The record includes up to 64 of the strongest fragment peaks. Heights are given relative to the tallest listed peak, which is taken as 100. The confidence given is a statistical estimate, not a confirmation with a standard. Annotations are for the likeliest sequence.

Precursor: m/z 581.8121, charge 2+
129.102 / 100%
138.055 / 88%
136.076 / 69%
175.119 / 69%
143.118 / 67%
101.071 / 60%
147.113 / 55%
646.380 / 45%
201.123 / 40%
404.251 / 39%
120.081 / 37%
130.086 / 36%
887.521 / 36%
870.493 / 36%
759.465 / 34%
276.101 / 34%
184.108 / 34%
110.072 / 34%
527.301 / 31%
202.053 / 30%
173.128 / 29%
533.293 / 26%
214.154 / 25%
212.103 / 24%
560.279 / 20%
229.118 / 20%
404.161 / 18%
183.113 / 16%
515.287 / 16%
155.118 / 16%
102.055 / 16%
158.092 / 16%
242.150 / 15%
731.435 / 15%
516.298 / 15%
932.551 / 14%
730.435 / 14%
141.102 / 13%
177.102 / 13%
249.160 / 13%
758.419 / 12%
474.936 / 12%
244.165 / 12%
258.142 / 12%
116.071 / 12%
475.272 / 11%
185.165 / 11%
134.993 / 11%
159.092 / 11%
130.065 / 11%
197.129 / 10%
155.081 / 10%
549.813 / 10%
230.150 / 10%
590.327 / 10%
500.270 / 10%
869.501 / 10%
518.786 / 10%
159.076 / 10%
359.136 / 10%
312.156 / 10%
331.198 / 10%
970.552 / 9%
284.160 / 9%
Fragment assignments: 147.11: y1 | 404.25: y4 | 533.29: y5 | 646.38: y6 | 759.47: y7 | 887.52: y8 | 276.10: b2 | 404.16: b3 | 129.10: y1-H2O | 130.09: y1-NH3 | 515.29: y5-H2O | 258.14: y5-H2O(2+) | 869.50: y8-H2O | 870.49: y8-NH3 | 970.55: y9-CH4SO | 212.10: b2-CH4SO | 101.07: a1 | 549.81: p-CH4SO(2+) | 102.06: imm(E)
Interpretation: (cam)-AM(ox)QLLESGLK, probability 85%
PTMs: carbamidomethylation on the N-terminus and oxidation on M2
Precursor error: +2.8 ppm
Cleavages seen: 6 of 9

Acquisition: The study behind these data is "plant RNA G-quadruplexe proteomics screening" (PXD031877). Source species: Arabidopsis thaliana. Experimental condition: material: 7-day-old seedling lysate. Protease: trypsin. Instrument used: Q Exactive HF-X.